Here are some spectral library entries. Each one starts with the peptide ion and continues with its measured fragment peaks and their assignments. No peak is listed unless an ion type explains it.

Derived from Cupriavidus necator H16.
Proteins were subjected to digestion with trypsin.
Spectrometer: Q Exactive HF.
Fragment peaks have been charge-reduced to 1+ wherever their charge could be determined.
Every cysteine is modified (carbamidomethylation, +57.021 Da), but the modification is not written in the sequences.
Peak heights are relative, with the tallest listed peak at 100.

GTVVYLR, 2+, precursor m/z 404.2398
112.087, 7 <imm R-NH3>
131.082, 42 <a(2)>
136.076, 23 <imm Y>
141.066, 21 <b(2)-H2O>
158.093, 13 <y(1)-NH3>
159.077, 27 <b(2)>
171.149, 37 <internal VV-CO>
175.119, 64 <y(1)>
199.145, 14 <internal VV>
235.145, 11 <internal VY-CO>
240.134, 37 <b(3)-H2O>
258.144, 5 <b(3)>
263.139, 7 <internal VY>
271.177, 15 <y(2)-NH3>
288.204, 13 <y(2)>
434.241, 11 <y(3)-NH3>
451.267, 79 <y(3)>
550.335, 100 <y(4)>
649.405, 47 <y(5)>
Reliability: 0.99

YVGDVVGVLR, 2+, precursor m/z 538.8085
112.087, 1 <imm R-NH3>
136.076, 100 <imm Y>
158.093, 2 <y(1)-NH3>
175.119, 10 <y(1)>
235.144, 55 <a(2)>
263.139, 7 <b(2)>
271.177, 3 <y(2)-NH3>
272.124, 4 <internal VGD>
288.203, 3 <y(2)>
371.191, 2 <internal VGDV>
435.189, 1 <b(4)>
444.295, 7 <y(4)>
543.362, 8 <y(5)>
642.431, 11 <y(6)>
757.453, 2 <y(7)>
814.479, 39 <y(8)>
913.545, 4 <y(9)>
Reliability: 0.99